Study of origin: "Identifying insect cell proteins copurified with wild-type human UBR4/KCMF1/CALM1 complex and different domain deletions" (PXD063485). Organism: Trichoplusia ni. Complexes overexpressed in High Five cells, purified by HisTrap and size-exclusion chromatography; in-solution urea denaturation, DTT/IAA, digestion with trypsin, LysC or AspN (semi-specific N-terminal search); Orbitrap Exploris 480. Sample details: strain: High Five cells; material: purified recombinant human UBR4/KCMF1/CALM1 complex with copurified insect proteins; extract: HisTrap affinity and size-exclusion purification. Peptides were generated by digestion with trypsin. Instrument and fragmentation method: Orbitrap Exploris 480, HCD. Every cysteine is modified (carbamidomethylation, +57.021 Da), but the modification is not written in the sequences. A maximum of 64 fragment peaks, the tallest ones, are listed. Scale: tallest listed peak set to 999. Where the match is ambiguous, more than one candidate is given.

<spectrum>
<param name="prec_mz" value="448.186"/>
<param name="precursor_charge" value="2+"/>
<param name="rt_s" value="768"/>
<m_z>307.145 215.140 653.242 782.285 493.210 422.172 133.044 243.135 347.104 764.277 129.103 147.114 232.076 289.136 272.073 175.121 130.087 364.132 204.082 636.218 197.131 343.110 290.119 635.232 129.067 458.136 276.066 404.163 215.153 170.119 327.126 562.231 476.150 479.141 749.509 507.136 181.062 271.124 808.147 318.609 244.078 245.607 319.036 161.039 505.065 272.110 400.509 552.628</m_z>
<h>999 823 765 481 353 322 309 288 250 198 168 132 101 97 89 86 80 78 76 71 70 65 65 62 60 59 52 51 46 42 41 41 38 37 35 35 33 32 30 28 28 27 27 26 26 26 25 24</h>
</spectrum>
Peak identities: 307.15 y2, 215.14 a2, 653.24 y5, 782.29 y6, 493.21 y4, 422.17 y3, 133.04 C(cam) immonium, 243.14 b2, 347.10 int CAD, 764.28 y6-H2O, 129.10 y1-H2O, 147.11 y1, 232.08 int CA, 289.14 y2-H2O, 130.09 y1-NH3, 204.08 int CA-CO, 636.22 y5-NH3, 290.12 y2-NH3, 635.23 y5-H2O, 276.07 int DC, 404.16 y3-H2O, 327.13 y5^2, 476.15 int ECAD, 507.14 int CADC, 318.61 y5-NH3^2
Peptide: LECADCK
Confidence: secure
Close rivals: nothing close
Molecular formula: C34H58N10O14S2 | Intensity explained: 85% | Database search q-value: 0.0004 | Measured neutral mass: 894.357 Da | Residues whose order the peaks leave open: none